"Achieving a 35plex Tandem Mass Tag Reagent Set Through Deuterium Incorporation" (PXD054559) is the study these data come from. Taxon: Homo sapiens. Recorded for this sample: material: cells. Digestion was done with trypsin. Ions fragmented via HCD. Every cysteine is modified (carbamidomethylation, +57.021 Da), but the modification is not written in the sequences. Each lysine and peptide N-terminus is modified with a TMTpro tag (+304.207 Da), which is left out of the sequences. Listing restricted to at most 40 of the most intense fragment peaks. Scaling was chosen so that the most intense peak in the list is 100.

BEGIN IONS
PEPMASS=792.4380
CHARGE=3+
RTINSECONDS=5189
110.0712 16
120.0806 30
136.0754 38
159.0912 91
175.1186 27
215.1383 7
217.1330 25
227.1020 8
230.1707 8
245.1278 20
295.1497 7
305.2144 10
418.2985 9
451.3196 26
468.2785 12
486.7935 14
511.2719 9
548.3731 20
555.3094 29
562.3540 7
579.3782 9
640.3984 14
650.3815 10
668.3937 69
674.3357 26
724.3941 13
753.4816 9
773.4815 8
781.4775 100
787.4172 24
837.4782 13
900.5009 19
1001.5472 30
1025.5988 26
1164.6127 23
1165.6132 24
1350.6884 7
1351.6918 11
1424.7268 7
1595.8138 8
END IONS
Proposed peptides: {"YSLLPFWYTLLYQAHR": 0.99}
Molecular formula: C111[13C]7H168N24[15N]2O26
Monoisotopic mass: 2374.2799 Da
Explained intensity: 83%
Cleavages seen: 12 of 15
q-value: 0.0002
Source protein: Neutral alpha-glucosidase AB (GANAB, Q14697)
Position in protein: 705-720
Species: Homo sapiens
Order taken from the database: P5-F6, Q13-H15
Identified fragments:
| m/z | ion |
|---|---|
| 781.4775 | b4 |
| 159.0912 | W immonium |
| 668.3937 | b3 |
| 136.0754 | Y immonium |
| 1001.5472 | y8 |
| 120.0806 | F immonium |
| 555.3094 | b2 |
| 175.1186 | y1 |
| 674.3357 | y5 |
| 1025.5988 | b6 |
| 217.1330 | PF-CO internal |
| 787.4172 | y6 |
| 1165.6132 | y9 iso1 |
| 1164.6127 | y9 |
| 245.1278 | PF internal |
| 900.5009 | y7 |
| 110.0712 | H immonium |
| 640.3984 | a3 |
| 468.2785 | b1 |
| 1351.6918 | y10 iso1 |
| 650.3815 | b3-H2O |
| 305.2144 | cleaved tag |
| 753.4816 | a4 |
| 511.2719 | y4 |
| 1350.6884 | y10 |
| 295.1497 | y2-NH3 |
| 215.1383 | TL internal |